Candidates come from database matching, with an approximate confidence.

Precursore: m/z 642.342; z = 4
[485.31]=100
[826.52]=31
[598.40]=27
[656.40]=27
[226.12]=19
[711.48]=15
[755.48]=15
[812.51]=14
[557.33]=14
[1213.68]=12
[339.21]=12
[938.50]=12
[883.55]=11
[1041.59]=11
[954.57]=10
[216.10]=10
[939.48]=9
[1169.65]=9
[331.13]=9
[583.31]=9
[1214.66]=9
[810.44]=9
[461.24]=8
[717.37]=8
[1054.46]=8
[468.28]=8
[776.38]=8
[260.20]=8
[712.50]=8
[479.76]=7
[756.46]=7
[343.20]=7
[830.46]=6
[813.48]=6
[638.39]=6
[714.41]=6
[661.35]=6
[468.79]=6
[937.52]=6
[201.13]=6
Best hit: HLHESLLQQLQDSVQNLDGHVR (0.60); else another sequence or form (0.40)
Peak assignments:
| m/z | ion |
|---|---|
| 226.12 | y4-NH3^2+ |
| 810.44 | y21^3+ |
| 717.37 | b6 |
| 479.76 | b8^2+ |
| 830.46 | b7 |

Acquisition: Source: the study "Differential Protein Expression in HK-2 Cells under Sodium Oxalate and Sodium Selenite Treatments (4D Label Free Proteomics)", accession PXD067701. The specimen is from Homo sapiens. Sample conditions: strain: HK-2; material: cells. The sample was digested using trypsin. The spectra come from Q Exactive, and fragmentation was by HCD.